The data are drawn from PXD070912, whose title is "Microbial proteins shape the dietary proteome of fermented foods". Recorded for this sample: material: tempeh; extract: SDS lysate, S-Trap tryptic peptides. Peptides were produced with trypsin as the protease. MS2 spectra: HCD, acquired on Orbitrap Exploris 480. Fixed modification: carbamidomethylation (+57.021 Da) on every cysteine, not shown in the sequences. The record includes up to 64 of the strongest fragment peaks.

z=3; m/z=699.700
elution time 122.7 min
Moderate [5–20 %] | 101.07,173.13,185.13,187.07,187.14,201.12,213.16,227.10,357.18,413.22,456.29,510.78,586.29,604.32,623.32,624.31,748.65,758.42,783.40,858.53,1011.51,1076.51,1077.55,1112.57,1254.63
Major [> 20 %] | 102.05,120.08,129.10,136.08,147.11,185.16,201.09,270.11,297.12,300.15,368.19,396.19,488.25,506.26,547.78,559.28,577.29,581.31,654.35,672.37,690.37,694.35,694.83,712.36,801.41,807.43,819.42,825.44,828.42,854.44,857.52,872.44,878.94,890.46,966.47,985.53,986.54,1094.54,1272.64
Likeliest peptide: QAGGVLDAIGETIAEIAET(-h2o)TR
ID confidence: unlikely, 35%
Other candidates: QAGGVLDAIGETIAEIAETT(-h2o)R [unlikely, 35%]; QAGGVLDAIGETIAEIAE(-h2o)TTR [unlikely, 10%]; another sequence or form [unlikely, 20%]
Observed mass: 2096.078 Da
Annotated peaks (top candidate): {"101.07": "a1", "102.05": "imm E", "185.13": "AI internal", "185.16": "VL-CO internal", "187.07": "DA internal", "201.09": "AE internal", "213.16": "VL internal", "297.12": "b4-NH3", "300.15": "LDA internal", "357.18": "DAIG internal", "396.19": "b5-NH3", "488.25": "y4", "559.28": "y5", "623.32": "b7-H2O", "654.35": "y6-H2O", "672.37": "y6", "694.35": "b8-H2O", "712.36": "b8", "783.40": "y7-H2O", "801.41": "y7", "807.43": "b9-H2O", "825.44": "b9", "854.44": "y8-H2O", "872.44": "y8", "985.53": "y9", "986.54": "y9 isotope", "1011.51": "b11", "1094.54": "b12-H2O", "1112.57": "b12", "1254.63": "y12-H2O", "1272.64": "y12"}